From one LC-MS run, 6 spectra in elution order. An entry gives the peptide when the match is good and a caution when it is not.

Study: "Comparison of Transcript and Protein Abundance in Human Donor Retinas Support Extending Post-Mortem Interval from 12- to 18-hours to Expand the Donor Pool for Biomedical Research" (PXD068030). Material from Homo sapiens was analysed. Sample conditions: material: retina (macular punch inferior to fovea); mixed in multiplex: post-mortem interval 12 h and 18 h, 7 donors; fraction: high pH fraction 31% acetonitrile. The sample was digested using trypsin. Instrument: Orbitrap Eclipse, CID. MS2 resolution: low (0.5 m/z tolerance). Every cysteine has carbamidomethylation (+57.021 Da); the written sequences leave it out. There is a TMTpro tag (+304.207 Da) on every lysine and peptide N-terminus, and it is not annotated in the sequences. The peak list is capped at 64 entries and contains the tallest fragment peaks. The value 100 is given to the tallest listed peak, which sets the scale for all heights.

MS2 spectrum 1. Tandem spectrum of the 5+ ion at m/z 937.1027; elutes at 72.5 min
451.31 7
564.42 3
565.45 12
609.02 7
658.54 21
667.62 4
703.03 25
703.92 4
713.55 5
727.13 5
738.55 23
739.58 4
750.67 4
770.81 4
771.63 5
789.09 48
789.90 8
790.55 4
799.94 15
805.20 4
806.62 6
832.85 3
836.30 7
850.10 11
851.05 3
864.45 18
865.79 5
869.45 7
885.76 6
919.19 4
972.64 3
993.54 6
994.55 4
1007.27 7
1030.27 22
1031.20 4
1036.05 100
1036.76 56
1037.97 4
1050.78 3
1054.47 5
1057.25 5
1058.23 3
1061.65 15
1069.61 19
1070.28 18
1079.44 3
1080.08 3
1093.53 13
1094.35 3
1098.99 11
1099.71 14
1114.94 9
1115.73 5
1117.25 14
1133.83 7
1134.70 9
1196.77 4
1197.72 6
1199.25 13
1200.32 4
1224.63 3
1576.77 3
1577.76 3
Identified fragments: {"451.31": "y1", "993.54": "y6", "713.55": "y7^2", "806.62": "y9^2", "850.10": "y10^2", "1199.25": "y18^2", "1036.05": "y26^3", "1069.61": "y27^3", "1093.53": "y28^3", "1117.25": "y29^3", "565.45": "b2", "703.03": "b11^2", "738.55": "b12^2", "1576.77": "b13", "789.09": "b13^2", "564.42": "y2-H2O", "1030.27": "y14^2 or y26-H2O^3", "1098.99": "b20-H2O^2 or b20-NH3^2", "994.55": "y6+i", "1577.76": "b13+i"}
Possible identities:
1. IFPPETSASVAATPPPSTASAPAAVN[Deamidated]SSASADKPLSNMK, 80%
2. anything else, 20%

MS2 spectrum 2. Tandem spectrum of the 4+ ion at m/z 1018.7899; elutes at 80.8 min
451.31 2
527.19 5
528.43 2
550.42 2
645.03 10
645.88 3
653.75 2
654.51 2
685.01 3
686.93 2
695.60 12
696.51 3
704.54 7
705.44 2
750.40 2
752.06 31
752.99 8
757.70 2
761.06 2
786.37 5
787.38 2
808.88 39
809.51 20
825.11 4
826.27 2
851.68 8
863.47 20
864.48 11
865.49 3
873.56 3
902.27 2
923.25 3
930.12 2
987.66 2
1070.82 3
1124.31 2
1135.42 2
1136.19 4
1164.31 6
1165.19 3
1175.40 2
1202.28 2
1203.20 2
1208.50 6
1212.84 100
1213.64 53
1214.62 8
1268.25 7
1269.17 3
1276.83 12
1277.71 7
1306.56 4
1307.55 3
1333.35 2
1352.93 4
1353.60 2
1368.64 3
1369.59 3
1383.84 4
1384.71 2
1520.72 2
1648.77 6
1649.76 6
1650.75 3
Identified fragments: {"451.31": "y1", "1368.64": "y9", "685.01": "y9^2", "1164.31": "y16^2", "1212.84": "y17^2", "808.88": "y17^3", "1276.83": "y18^2", "851.68": "y18^3", "1383.84": "y20^2", "750.40": "b4", "863.47": "b5", "1306.56": "b9", "1520.72": "b11", "1648.77": "b12", "1352.93": "b20^2", "809.51": "y4-NH3", "864.48": "b5+i", "1307.55": "b9+i", "1369.59": "y9+i", "1649.76": "b12+i"}
Possible identities:
1. MVTNLPCSVTLQPGPEDAGKPCGIDFEVK, 90%
Residues whose order the peaks leave open: M1-N4, P6-V9, T10-L11, G14-K20, P21-V28

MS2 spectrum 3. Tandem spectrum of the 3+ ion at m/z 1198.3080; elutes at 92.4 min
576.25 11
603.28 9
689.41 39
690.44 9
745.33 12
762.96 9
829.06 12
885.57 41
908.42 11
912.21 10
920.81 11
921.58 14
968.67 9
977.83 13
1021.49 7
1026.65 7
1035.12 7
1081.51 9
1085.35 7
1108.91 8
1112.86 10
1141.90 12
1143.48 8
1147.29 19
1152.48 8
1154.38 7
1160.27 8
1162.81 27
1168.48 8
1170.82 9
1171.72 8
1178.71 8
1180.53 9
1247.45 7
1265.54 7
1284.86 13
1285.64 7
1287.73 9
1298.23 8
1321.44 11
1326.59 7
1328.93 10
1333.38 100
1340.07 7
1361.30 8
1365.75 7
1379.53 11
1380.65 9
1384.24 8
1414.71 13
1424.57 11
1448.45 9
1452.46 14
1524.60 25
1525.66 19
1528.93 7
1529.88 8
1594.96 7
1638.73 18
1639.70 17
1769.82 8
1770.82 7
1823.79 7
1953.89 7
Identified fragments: {"603.28": "y6", "745.33": "y8", "908.42": "y9", "1021.49": "y10", "1168.48": "y11", "1326.59": "y13", "1524.60": "y15", "762.96": "y15^2", "1638.73": "y16", "912.21": "y18^2", "1452.46": "y28^2", "576.25": "b3", "689.41": "b4", "1414.71": "b11", "1528.93": "b12", "829.06": "b13^2", "1769.82": "b14", "885.57": "b14^2", "1953.89": "b16", "977.83": "b16^2", "1424.57": "b24^2", "1333.38": "b23-H2O^2", "1529.88": "b27-H2O^2", "968.67": "y19^2 or b16-H2O^2", "690.44": "b4+i", "1525.66": "y15+i", "1639.70": "y16+i", "1770.82": "b14+i"}
Possible identities:
1. TVAIPSGENQINQIALNPTGTFLYAASGNAVR at M+1, 75%
2. TVAIPSGENQINQIALN[Deamidated]PTGTFLYAASGNAVR, 10%
3. anything else, 15%

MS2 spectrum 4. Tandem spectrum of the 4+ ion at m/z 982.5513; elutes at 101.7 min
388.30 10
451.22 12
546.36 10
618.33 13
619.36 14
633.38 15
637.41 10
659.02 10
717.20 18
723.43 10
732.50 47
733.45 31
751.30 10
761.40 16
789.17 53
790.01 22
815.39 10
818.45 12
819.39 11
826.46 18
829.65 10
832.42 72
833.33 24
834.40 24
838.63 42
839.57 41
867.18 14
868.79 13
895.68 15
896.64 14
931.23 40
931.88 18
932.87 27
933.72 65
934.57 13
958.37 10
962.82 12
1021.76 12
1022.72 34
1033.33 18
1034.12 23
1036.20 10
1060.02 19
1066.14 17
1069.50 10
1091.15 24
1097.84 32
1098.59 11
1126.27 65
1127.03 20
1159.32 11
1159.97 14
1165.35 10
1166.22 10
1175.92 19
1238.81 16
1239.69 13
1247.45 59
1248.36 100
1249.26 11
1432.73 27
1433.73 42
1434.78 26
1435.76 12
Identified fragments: no ion series assigned
Possible identities: unassigned

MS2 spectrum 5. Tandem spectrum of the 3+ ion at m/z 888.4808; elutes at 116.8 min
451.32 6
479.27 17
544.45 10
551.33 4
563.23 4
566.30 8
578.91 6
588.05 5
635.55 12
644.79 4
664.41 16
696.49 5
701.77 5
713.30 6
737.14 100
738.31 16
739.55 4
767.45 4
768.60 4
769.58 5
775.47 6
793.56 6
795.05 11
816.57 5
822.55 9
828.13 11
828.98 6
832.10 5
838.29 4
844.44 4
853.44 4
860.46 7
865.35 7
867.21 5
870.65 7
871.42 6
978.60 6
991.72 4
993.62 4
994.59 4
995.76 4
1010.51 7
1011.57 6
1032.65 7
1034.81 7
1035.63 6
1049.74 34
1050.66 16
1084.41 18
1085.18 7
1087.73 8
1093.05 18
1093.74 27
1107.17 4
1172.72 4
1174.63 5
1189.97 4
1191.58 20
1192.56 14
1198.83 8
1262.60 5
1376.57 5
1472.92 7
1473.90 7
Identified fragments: {"479.27": "y4", "566.30": "y5", "793.56": "y7", "1191.58": "y11", "1262.60": "y12", "1376.57": "y13", "551.33": "b2", "664.41": "b3", "1087.73": "b7", "544.45": "b7^2", "1472.92": "b11", "737.14": "b11^2", "1049.74": "b17^2", "1093.05": "b18^2", "775.47": "y7-H2O", "1084.41": "b18-H2O^2", "1192.56": "y11+i", "1473.90": "b11+i"}
Possible identities:
1. FVLPLNVSLNAPEGDNLSPLSY, 90%
Residues whose order the peaks leave open: F1-V2, P4-V7, S8-L9, P12-D15, N16-L17, P19-Y22

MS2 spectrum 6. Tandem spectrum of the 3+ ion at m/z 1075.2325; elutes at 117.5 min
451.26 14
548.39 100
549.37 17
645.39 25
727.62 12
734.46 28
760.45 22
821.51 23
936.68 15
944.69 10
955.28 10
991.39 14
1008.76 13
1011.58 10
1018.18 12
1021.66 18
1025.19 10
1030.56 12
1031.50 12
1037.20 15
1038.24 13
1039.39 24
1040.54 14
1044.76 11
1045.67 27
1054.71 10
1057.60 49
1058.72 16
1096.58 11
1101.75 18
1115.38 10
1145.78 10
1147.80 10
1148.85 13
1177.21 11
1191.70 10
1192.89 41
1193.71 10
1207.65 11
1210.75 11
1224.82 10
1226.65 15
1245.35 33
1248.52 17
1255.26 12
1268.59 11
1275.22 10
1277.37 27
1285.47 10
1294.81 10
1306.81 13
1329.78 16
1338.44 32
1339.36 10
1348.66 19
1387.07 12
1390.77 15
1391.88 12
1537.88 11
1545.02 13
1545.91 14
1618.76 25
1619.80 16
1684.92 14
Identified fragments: {"451.26": "y1", "548.39": "y2", "734.46": "y4", "821.51": "y5", "1021.66": "y7", "645.39": "b4", "760.45": "b5", "1057.60": "b8", "1390.77": "b11", "1537.88": "b12", "1684.92": "b13", "1037.20": "b16^2", "1101.75": "b17^2", "1245.35": "b20^2", "1338.44": "b22^2", "1096.58": "b9-H2O", "1192.89": "b19-H2O^2", "549.37": "y2+i", "1058.72": "b8+i", "1391.88": "b11+i"}
Possible identities:
1. GIAVDPTVGYLFFSDWESLSGEPK at M+1, 99%
Residues whose order the peaks leave open: G1-V4, P6-V8, G9-L11, S14-W16, S18-L19, G21-E22